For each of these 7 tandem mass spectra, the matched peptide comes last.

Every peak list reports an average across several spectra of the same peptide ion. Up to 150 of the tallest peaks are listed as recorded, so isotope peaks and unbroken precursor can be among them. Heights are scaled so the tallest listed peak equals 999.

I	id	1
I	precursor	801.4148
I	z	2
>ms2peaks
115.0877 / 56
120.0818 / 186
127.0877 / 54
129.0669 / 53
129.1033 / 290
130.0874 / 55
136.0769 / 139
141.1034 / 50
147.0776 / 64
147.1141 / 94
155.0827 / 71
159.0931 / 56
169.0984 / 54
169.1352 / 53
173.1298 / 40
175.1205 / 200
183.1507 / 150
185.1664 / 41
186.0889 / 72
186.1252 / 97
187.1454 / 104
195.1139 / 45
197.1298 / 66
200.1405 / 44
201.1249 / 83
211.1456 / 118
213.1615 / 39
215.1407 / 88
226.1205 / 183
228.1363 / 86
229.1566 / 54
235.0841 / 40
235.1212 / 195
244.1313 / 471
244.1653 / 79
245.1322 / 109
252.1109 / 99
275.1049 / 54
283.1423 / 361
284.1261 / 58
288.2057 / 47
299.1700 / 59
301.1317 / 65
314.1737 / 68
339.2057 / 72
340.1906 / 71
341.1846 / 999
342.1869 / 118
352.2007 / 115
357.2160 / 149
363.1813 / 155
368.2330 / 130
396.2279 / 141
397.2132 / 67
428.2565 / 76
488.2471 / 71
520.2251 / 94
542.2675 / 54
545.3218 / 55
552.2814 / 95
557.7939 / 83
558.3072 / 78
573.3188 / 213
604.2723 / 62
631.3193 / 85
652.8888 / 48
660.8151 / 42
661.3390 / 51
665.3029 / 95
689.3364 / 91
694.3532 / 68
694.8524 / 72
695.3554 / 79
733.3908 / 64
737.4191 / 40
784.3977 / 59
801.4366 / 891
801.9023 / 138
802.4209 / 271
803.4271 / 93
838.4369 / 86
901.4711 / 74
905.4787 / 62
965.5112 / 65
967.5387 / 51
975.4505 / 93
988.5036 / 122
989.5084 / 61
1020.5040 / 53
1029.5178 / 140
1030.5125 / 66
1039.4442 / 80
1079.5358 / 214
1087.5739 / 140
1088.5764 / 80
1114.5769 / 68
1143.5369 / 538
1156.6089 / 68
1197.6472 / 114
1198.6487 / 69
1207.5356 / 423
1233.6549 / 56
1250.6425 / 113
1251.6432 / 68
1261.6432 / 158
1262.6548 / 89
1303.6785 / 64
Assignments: y(1) (175.1205), y(9) (1087.5739), immonium Y (136.0769), y(8) (988.5036), b(3) (352.2007), y(10) (1250.6425), a(2) (187.1454), b(2) (215.1407), y(9) 13C (1088.5764), y(11) 2+ 13C2 (695.3554), y(7) (901.4711), y(11) 2+ 13C (694.8524), y(11) 2+ (694.3532), y(10) 13C (1251.6432), b(2)-H2O (197.1298), y(8) 13C (989.5084), immonium W (159.0931)
Proposed peptides: {"TIHYVSPSVWAWR": 0.90}

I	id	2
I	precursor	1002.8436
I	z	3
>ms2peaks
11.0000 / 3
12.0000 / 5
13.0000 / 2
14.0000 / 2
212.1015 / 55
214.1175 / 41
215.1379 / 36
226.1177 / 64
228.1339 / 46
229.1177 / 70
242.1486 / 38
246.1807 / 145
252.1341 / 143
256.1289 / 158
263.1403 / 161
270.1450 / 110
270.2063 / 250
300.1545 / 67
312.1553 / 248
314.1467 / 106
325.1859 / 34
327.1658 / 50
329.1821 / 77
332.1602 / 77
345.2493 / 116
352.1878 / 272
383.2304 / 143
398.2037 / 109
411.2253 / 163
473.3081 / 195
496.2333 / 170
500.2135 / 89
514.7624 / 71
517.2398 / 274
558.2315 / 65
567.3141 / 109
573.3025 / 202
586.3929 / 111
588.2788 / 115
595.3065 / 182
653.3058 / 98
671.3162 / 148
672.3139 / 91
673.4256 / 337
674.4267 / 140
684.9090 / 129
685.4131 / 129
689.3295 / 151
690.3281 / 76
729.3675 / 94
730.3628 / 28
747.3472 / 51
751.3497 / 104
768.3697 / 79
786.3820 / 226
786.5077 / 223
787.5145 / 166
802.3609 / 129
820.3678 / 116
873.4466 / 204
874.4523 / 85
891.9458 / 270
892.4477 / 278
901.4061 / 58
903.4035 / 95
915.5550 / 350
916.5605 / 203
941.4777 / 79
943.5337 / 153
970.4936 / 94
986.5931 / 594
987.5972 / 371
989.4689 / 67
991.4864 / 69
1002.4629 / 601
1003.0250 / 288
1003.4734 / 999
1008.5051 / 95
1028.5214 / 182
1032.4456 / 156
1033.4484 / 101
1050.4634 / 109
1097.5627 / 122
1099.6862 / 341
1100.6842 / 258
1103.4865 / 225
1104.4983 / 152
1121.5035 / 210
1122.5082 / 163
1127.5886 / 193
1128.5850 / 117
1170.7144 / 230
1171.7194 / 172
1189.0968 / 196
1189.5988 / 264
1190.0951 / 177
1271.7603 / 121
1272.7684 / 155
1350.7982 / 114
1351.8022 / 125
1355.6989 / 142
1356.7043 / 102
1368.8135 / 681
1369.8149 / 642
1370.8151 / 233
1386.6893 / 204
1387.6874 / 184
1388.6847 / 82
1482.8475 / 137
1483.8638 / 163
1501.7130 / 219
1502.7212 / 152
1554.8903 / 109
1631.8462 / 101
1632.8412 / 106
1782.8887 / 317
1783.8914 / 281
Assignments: y(13) (1368.8135), y(13) 13C (1369.8149), y(9) (986.5931), y(9) 13C (987.5972), y(8) (915.5550), y(10) (1099.6862), y(6) (673.4256), y(10) 13C (1100.6842), y(13) 13C2 (1370.8151), y(11) (1170.7144), b(11)-H2O (1103.4865), y(7) (786.5077), b(11) (1121.5035), y(8) 13C (916.5605), y(4) (473.3081), y(11) 13C (1171.7194), y(7) 13C (787.5145), y(14) (1483.8638), b(11) 13C (1122.5082), b(3)-H2O (256.1289), b(10)-H2O (1032.4456), y(12) 13C (1272.7684), y(18) 2+ (943.5337), b(11)-H2O 13C (1104.4983), b(7) (689.3295), b(7)-H2O (671.3162), y(2) (246.1807), internal PTAL (383.2304), internal PTA-H2O (252.1341), y(6) 13C (674.4267), y(13) 2+ 13C (685.4131), y(13) 2+ (684.9090), b(8)-H2O (802.3609), y(13)-NH3 (1351.8022), y(12) (1271.7603), y(3) (345.2493), b(8) (820.3678), y(13)-H2O (1350.7982), y(5) (586.3929), internal PTA (270.1450), y(15) (1554.8903), b(5)-H2O (398.2037), b(10) (1050.4634), internal PSF-H2O (314.1467), b(10)-H2O 13C (1033.4484), b(9)-H2O (903.4035), b(7)-H2O 13C (672.3139), internal SIQ (329.1821), internal PSF (332.1602), b(7) 13C (690.3281), b(6)-H2O (558.2315), b(4)-H2O (327.1658), internal QV (228.1339), internal AAA (214.1175), internal IQ (242.1486)
Proposed peptides: {"TTAAAC[Carbamidomethyl]LMTEAPSFAN[Deamidated]PTALAELSIQVVK": 0.99}

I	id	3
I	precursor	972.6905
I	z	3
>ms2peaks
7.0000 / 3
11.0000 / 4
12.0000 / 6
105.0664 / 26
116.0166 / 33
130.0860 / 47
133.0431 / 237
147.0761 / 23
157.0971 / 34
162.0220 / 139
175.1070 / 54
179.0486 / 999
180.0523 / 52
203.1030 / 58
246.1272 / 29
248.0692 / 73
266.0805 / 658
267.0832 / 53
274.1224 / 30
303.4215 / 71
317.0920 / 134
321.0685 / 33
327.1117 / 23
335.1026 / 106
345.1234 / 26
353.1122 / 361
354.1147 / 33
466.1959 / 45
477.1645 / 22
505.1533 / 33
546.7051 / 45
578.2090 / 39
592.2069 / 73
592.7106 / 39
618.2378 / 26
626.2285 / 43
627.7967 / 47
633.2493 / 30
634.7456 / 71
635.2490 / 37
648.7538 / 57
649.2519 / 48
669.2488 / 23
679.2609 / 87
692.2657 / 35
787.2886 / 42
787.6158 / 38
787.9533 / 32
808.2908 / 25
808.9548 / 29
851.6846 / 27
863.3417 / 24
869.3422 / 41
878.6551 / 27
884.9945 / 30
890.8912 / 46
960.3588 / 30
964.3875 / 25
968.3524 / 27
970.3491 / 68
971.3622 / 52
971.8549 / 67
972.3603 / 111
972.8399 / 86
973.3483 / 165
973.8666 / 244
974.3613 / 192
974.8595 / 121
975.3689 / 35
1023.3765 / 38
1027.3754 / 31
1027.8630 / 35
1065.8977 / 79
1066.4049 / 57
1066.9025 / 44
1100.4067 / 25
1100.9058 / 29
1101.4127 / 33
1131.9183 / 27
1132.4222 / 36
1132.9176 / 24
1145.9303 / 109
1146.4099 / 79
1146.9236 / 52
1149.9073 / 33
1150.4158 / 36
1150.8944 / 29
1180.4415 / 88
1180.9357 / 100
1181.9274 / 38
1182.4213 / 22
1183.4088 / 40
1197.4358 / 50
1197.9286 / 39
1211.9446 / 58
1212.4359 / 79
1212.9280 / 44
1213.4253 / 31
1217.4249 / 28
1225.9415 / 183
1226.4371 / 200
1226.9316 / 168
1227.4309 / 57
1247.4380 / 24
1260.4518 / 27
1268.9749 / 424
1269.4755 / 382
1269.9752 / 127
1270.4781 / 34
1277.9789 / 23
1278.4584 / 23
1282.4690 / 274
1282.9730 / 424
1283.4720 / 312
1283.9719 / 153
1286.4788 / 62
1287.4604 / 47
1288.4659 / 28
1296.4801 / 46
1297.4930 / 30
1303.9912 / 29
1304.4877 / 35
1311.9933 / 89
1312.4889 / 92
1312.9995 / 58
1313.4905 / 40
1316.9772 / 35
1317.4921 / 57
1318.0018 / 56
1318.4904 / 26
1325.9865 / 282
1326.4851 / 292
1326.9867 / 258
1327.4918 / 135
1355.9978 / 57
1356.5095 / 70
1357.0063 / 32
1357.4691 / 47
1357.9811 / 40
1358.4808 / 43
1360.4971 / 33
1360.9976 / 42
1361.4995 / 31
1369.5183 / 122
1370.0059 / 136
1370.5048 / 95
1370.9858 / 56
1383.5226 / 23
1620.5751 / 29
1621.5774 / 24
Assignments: y(1) (179.0486), y(2) (266.0805), y(20)-NH3 2+ (1268.9749), b(20) 2+ 13C (1282.9730), y(20)-NH3 2+ 13C (1269.4755), y(3) (353.1122), b(20) 2+ 13C2 (1283.4720), b(21) 2+ 13C (1326.4851), b(21) 2+ (1325.9865), b(20) 2+ (1282.4690), b(21) 2+ 13C2 (1326.9867), immonium C(cam) (133.0431), b(19) 2+ 13C (1226.4371), b(19) 2+ (1225.9415), b(19) 2+ 13C2 (1226.9316), b(20) 2+ 13C3 (1283.9719), b(22) 2+ 13C (1370.0059), b(21) 2+ 13C3 (1327.4918), y(20)-NH3 2+ 13C2 (1269.9752), b(22) 2+ (1369.5183), b(18) 2+ (1145.9303), y(3)-H2O (335.1026), b(22) 2+ 13C2 (1370.5048), b(5) (679.2609), b(17) 2+ (1065.8977), y(2)-H2O (248.0692), b(9) 2+ (592.2069), y(10)-H2O 2+ (634.7456), y(8) (970.3491), y(10) (1286.4788), b(2) (203.1030), b(19) 2+ 13C3 (1227.4309), b(17) 2+ 13C (1066.4049), b(21)-H2O 2+ 13C (1317.4921), b(10) 2+ (648.7538), b(21)-H2O 2+ 13C2 (1318.0018), b(22) 2+ 13C3 (1370.9858), a(2) (175.1070), y(2) 13C (267.0832), y(1) 13C (180.0523), y(8) 13C (971.3622), y(19) 2+ (1197.4358), b(10) 2+ 13C (649.2519), y(21) 2+ (1357.4691), b(10) (1296.4801), y(4) (466.1959), b(17) 2+ 13C2 (1066.9025), y(21) 2+ 13C2 (1358.4808), y(5) (626.2285), b(22)-H2O 2+ 13C (1360.9976), b(9) (1183.4088), y(21) 2+ 13C (1357.9811), y(19) 2+ 13C (1197.9286), internal TC[Carbamidomethyl]C[Carbamidomethyl]R (578.2090), b(9) 2+ 13C (592.7106), b(8) (1023.3765), y(10)-H2O 2+ 13C (635.2490), b(21)-H2O 2+ (1316.9772), y(16) 2+ 13C (1027.8630), b(11) 2+ (692.2657), y(20)-NH3 2+ 13C3 (1270.4781), b(4)-H2O (505.1533), b(22)-H2O 2+ (1360.4971), internal C[Carbamidomethyl]C[Carbamidomethyl] (321.0685), y(3) 13C (354.1147), y(16) 2+ (1027.3754), b(22)-H2O 2+ 13C2 (1361.4995), internal C[Carbamidomethyl]I (274.1224), b(10) 13C (1297.4930), y(13) (1620.5751), internal C[Carbamidomethyl]I-CO (246.1272), b(19)-NH3 2+ (1217.4249), b(3)-H2O (345.1234), internal PSC[Carbamidomethyl]C[Carbamidomethyl]I (618.2378), b(21)-H2O 2+ 13C3 (1318.4904), y(13) 13C (1621.5774), b(7) (863.3417), b(11) (1383.5226), b(10)-H2O (1278.4584), internal C[Carbamidomethyl]C[Carbamidomethyl]R (477.1645)
Proposed peptides: {"TTC[Carbamidomethyl]C[Carbamidomethyl]RPSC[Carbamidomethyl]C[Carbamidomethyl]ISSC[Carbamidomethyl]C[Carbamidomethyl]RPSC[Carbamidomethyl]C[Carbamidomethyl]ISSC[Carbamidomethyl]": 0.99}

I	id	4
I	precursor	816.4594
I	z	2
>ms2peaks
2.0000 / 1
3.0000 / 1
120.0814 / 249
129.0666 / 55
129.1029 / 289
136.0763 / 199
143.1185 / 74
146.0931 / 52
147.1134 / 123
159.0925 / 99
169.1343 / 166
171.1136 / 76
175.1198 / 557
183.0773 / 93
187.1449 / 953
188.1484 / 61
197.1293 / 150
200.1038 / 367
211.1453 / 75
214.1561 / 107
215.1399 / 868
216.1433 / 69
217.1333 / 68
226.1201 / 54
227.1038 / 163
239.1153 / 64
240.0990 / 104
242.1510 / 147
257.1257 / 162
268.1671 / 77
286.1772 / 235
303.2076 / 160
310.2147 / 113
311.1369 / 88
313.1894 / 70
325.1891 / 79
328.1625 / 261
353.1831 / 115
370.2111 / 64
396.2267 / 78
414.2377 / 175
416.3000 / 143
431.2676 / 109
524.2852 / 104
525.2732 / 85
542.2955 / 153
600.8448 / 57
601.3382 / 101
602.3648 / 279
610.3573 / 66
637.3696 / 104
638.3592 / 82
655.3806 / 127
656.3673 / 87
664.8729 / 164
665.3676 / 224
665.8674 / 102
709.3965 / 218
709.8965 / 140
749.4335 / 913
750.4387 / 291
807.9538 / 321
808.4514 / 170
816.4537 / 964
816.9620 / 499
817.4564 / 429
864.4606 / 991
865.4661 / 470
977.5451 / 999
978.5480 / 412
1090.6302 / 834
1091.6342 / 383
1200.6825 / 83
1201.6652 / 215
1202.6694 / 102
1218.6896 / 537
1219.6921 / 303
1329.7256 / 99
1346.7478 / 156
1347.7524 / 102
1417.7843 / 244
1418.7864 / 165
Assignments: y(8) (977.5451), y(7) (864.4606), p 2+ (816.4537), a(2) (187.1449), y(6) (749.4335), b(2) (215.1399), y(9) (1090.6302), y(1) (175.1198), y(10) (1218.6896), p 2+ 13C (816.9620), y(7) 13C (865.4661), p 2+ 13C2 (817.4564), y(8) 13C (978.5480), y(9) 13C (1091.6342), internal AQ (200.1038), p-NH3 2+ (807.9538), y(10) 13C (1219.6921), y(6) 13C (750.4387), y(5) (602.3648), internal AQQ (328.1625), immonium F (120.0814), y(12) (1417.7843), b(3) (286.1772), y(11)-NH3 2+ (665.3676), y(12) 2+ (709.3965), y(10)-NH3 (1201.6652), b(4) (414.2377), p-NH3 2+ 13C (808.4514), y(12) 13C (1418.7864), y(11)-H2O 2+ (664.8729), internal QQ (257.1257), y(11) (1346.7478), b(5) (542.2955), b(2)-H2O (197.1293), internal QL (242.1510), y(3) (416.3000), y(12) 2+ 13C (709.8965), b(6) (655.3806), internal QL-CO (214.1561), b(5)-H2O (524.2852), b(6)-H2O (637.3696), y(11) 13C (1347.7524), y(11)-NH3 2+ 13C (665.8674), y(10)-NH3 13C (1202.6694), y(10)-NH3 2+ (601.3382), b(5)-NH3 (525.2732), y(10)-H2O (1200.6825), b(6)-NH3 (638.3592), b(4)-H2O (396.2267), b(3)-H2O (268.1671), internal LAQ (313.1894), b(2) 13C (216.1433), internal QQL (370.2111), a(2) 13C (188.1484), y(10)-H2O 2+ (600.8448)
Proposed peptides: {"TLAQQLIDFGEIKR": 0.99}

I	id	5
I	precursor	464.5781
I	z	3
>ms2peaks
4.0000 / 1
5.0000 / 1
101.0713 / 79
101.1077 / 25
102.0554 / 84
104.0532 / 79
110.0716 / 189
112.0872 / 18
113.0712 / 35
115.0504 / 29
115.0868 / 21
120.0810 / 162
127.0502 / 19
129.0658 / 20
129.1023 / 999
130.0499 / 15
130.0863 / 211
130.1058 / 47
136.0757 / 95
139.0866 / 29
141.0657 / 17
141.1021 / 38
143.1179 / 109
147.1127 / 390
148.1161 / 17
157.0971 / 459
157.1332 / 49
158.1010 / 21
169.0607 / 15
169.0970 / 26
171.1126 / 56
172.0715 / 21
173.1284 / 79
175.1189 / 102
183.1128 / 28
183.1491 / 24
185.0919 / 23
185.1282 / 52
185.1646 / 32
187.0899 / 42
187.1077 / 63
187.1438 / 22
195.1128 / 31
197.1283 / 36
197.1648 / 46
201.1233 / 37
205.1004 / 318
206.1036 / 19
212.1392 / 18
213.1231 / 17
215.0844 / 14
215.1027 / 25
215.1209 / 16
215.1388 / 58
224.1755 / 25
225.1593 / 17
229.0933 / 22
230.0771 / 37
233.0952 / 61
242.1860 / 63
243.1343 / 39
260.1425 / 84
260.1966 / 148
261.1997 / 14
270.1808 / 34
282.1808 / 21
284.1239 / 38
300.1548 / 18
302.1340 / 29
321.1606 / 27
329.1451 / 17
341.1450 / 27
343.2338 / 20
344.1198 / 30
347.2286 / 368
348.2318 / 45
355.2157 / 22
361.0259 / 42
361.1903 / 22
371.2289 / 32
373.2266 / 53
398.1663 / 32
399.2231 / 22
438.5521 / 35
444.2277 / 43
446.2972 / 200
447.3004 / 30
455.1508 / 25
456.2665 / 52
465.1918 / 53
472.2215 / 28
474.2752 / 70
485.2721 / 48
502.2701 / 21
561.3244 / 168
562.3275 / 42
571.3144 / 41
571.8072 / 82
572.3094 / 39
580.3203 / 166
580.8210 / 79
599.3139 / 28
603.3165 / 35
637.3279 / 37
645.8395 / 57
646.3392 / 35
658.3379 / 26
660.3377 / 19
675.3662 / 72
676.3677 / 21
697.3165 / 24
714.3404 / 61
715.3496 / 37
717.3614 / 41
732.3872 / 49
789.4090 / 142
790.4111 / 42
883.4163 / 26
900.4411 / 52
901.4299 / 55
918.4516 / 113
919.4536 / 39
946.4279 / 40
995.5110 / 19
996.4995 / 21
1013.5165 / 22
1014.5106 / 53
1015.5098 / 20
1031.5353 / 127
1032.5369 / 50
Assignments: y(1)-H2O (129.1023), y(1) (147.1127), y(3) (347.2286), a(2) (205.1004), y(1)-NH3 (130.0863), y(4) (446.2972), y(5) (561.3244), y(11) 2+ (580.3203), y(2) (260.1966), y(8) (789.4090), y(10) (1031.5353), y(9) (918.4516), immonium E (102.0554), internal MK (260.1425), y(11)-NH3 2+ (571.8072), immonium M (104.0532), internal SL-CO (173.1284), y(11) 2+ 13C (580.8210), y(6) (675.3662), b(4) (474.2752), internal VS (187.1077), y(2)-H2O (242.1860), b(2) (233.0952), y(4)-NH3 2+ (215.1388), y(12) 2+ (645.8395), y(9)-NH3 (901.4299), internal MKL (373.2266), y(10)-NH3 (1014.5106), y(9)-H2O (900.4411), b(4)-H2O (456.2665), y(10) 13C (1032.5369), y(7) (732.3872), y(1)-H2O 13C (130.1058), y(3) 13C (348.2318), y(5) 13C (562.3275), y(8) 13C (790.4111), y(11)-H2O 2+ (571.3144), b(7) (717.3614), b(9) (946.4279), y(9) 13C (919.4536), internal LE (243.1343), y(11)-NH3 2+ 13C (572.3094), internal DVS-H2O (284.1239), internal ND (230.0771), internal SL (201.1233), y(12)-NH3 2+ (637.3279), b(5) (603.3165), y(12) 2+ 13C (646.3392), internal KLE (371.2289), internal GGND (344.1198), y(4) 13C (447.3004), internal DVS (302.1340), internal GG (115.0504), internal SL-H2O (183.1128), internal VS-H2O (169.0970), y(6)-NH3 (658.3379), internal DV (215.1027), immonium K (101.1077), internal GGN (229.0933), b(3) (361.1903), y(10)-H2O (1013.5165), internal GN (172.0715), y(6) 13C (676.3677), internal MKLE (502.2701), y(10)-NH3 13C (1015.5098), b(6) (660.3377), a(2) 13C (206.1036), internal LEG (300.1548), internal NDV (329.1451), y(1) 13C (148.1161), y(2) 13C (261.1997), b(2)-H2O (215.0844)
Proposed peptides: {"TMKLEGGNDVSLK": 0.99}

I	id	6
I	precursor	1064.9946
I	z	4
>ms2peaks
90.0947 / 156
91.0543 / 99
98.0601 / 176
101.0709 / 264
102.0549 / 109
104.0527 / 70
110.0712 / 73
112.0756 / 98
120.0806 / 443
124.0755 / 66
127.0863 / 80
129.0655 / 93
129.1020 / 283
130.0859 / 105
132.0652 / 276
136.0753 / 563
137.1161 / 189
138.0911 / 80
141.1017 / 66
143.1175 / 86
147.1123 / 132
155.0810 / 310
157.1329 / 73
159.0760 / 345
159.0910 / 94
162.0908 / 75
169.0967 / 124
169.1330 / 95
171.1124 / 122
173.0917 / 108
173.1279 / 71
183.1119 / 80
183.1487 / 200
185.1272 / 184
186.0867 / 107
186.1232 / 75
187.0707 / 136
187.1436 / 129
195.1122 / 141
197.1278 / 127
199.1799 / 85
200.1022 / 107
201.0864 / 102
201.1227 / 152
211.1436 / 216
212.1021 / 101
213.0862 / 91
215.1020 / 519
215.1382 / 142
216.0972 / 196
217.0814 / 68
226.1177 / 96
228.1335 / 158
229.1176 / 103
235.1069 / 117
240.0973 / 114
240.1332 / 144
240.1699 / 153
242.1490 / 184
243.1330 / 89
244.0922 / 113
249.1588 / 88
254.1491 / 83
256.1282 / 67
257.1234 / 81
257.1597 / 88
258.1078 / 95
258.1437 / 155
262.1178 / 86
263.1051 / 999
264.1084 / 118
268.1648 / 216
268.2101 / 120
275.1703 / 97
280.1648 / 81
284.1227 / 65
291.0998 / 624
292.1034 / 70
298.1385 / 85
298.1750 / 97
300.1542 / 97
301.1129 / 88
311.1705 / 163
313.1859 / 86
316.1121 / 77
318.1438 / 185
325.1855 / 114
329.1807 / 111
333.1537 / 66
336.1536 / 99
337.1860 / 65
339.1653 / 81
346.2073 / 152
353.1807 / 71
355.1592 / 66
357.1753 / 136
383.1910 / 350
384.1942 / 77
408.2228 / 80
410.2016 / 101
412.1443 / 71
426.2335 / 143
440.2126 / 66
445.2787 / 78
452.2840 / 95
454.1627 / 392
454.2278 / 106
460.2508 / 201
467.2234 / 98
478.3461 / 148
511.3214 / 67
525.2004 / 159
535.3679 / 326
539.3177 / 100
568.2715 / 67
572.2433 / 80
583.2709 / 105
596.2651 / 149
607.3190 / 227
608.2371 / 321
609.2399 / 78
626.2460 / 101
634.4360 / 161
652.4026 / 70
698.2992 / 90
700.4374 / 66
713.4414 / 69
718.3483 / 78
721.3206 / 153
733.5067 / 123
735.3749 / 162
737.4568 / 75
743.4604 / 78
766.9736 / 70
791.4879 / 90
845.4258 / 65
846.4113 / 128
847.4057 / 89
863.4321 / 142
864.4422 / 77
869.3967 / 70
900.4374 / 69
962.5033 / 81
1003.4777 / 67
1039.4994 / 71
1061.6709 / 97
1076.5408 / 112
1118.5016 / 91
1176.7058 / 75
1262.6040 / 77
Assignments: a(2) (263.1051), b(2) (291.0998), immonium Y (136.0753), immonium F (120.0806), b(3) (454.1627), internal PGID (383.1910), b(5)-H2O (608.2371), y(1)-H2O (129.1020), immonium Q (101.0709), y(5) (607.3190), internal PGI (268.1648), y(4) (460.2508), internal YAT-H2O (318.1438), y(6) (735.3749), b(4) (525.2004), y(2)-NH3 (258.1437), b(6)-H2O (721.3206), y(3) (346.2073), y(7) (863.4321), internal GIDA (357.1753), y(1) (147.1123), y(7)-NH3 (846.4113), a(2) 13C (264.1084), y(9) (1076.5408), y(3)-NH3 (329.1807), immonium E (102.0549), internal PGIDA (454.2278), y(1)-NH3 (130.0859), internal PGIDAE (583.2709), b(5) (626.2460), internal YAT (336.1536), y(2) (275.1703), internal AID (300.1542), internal DAA (258.1078), y(7)-NH3 13C (847.4057), internal ADN (301.1129), y(2)-H2O (257.1597), y(8) (962.5033), y(2) 2+ (138.0911), b(5)-H2O 13C (609.2399), y(6)-NH3 (718.3483), internal PGID 13C (384.1942), y(11) (1262.6040), internal DAE (316.1121), y(7) 13C (864.4422), b(2) 13C (292.1034), immonium M (104.0527), internal FNA (333.1537)
Proposed peptides: {"[Acetyl]-TM[Oxidation]YATLEEAIDAAREEFLADNPGIDAEDANVQQFNAQK": 0.90}

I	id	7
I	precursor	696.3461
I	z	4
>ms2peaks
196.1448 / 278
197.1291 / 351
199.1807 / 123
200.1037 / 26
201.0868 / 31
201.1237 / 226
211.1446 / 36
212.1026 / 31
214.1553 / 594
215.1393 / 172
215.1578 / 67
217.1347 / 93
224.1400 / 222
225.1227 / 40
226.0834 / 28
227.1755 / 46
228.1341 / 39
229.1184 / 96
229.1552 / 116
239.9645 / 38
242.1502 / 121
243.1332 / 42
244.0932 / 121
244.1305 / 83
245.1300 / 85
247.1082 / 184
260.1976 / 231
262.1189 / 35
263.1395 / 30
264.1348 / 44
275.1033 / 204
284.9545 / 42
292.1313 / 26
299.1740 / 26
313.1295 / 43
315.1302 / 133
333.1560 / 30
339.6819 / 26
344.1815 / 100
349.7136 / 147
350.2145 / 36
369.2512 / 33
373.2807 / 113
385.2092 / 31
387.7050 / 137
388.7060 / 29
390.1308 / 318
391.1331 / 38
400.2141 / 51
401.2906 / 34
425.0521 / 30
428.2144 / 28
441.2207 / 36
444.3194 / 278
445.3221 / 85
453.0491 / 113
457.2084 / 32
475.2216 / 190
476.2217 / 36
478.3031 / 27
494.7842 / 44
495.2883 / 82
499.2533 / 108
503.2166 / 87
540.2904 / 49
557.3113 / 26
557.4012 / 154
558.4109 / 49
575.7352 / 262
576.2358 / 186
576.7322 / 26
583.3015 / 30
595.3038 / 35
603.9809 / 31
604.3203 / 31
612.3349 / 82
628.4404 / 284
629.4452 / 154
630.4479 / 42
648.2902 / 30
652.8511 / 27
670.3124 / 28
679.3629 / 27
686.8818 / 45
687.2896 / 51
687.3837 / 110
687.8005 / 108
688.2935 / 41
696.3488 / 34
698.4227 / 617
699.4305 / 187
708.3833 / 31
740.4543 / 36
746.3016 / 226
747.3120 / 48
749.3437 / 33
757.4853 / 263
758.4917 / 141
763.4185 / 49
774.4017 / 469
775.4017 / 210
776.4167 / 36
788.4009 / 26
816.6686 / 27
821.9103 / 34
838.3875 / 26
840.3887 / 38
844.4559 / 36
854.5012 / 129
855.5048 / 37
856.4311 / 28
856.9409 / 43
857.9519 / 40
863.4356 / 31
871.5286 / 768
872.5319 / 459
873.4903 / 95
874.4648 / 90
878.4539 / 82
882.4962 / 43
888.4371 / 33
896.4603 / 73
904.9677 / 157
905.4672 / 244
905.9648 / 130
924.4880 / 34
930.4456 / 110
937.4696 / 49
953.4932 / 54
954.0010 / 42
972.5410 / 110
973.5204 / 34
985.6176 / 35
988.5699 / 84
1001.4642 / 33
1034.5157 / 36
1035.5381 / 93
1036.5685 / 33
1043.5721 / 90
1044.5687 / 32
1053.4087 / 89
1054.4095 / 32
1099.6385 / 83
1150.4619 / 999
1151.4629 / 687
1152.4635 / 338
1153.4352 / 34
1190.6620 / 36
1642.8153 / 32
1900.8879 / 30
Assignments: y(6) (774.4017), b(2)-H2O (197.1291), y(15) 2+ (905.4672), y(6) 13C (775.4017), b(2) (215.1393), y(6) 2+ (387.7050), y(15) 2+ 13C (905.9648), y(8) (972.5410), b(3) (344.1815), y(9) (1043.5721), y(15)-H2O 2+ (896.4603), y(4) (540.2904), y(14) 2+ (856.9409), y(10) (1190.6620), y(6) 13C2 (776.4167), y(3) (441.2207), p 4+ (696.3488), y(9) 13C (1044.5687), y(15) 3+ 13C (604.3203), y(15) 3+ (603.9809), y(7)-NH3 (856.4311)
Proposed peptides: {"TLEWATSSPPPFYN[Deamidated]FAVVPHVHER": 0.90}

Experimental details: Sample origin: Escherichia coli. Spectra were acquired by HCD fragmentation.